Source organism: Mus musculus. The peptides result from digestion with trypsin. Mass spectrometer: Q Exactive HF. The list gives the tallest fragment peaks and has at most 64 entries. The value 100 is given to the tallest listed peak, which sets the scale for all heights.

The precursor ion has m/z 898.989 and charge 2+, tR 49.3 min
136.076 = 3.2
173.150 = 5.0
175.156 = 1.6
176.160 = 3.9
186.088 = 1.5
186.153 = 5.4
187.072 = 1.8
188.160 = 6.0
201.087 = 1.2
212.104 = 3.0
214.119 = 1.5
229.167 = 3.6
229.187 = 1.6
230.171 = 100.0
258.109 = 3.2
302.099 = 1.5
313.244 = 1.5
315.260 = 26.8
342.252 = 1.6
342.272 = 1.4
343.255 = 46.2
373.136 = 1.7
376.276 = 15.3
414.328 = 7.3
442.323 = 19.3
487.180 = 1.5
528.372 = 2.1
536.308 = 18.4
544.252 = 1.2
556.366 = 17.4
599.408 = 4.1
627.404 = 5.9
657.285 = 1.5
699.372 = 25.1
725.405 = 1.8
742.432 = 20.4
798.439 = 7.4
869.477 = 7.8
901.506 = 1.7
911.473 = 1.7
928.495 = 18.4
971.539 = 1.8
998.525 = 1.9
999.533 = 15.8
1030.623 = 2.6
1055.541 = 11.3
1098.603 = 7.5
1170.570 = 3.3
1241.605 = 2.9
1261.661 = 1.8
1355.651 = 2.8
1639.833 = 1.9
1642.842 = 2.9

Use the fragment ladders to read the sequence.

The uncharged mass of the precursor at m/z 898.989 (2+) is 1795.963 Da.

The y series goes from the C-terminus, and its starting value is water plus a proton (19.018):
y1 376.276: +357.258 = K(+229.16)
y2 536.308: +160.032 = C(+57.02)
y3 699.372: +163.064 = Y
y4 798.439: +99.067 = V
y5 869.477: +71.038 = A
y6 998.525: +129.048 = E
y7 1055.541: +57.016 = G
y8 1170.570: +115.029 = D
y9 1241.605: +71.035 = A
y10 1355.651: +114.046 = N
From the last y ion up to MH+: 441.32 = a gap, perhaps L/I + V, after taking off the terminal +229.16

b fragments, read from the N-terminus, starting with one proton (1.007):
b1 343.255: +342.248 = L/I with the terminal +229.16
b2 442.323: +99.068 = V
b3 556.366: +114.043 = N
b4 627.404: +71.038 = A
b5 742.432: +115.028 = D
b 928.495: +186.063 = a gap, perhaps W, or A + D, or E + G
b 999.533: +71.038 = A
b 1098.603: +99.070 = V
b 1261.661: +163.058 = Y
What is left from the last b ion to MH+ less water: 517.30 = a gap, perhaps C(+57.02) + K(+229.16)

The peptide matched here is (tmt)-LVNADGEAVYC(cam)K(tmt); its mass is calculated as 1795.954 Da. Caveat: nothing in these steps tells L from I.

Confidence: high, 99%
Assignments: y1 376.276 | y2 536.308 | y3 699.372 | y4 798.439 | y5 869.477 | y6 998.525 | y7 1055.541 | y8 1170.570 | y9 1241.605 | y10 1355.651 | b1 343.255 | b2 442.323 | b3 556.366 | b4 627.404 | b5 742.432 | b7 928.495 | b8 999.533 | b9 1098.603 | b10 1261.661 | b5-NH3 725.405 | b7-NH3 911.473 | a1 315.260 | a2 414.328 | a3 528.372 | a4 599.408 | a8 971.539 | int(NA) 186.088 | int(AD) 187.072 | int(EA) 201.087 | int(VN) 214.119 | int(GEA) 258.109 | int(DGE) 302.099 | int(ADGE) 373.136 | imm(Y) 136.076 | intact tag 230.171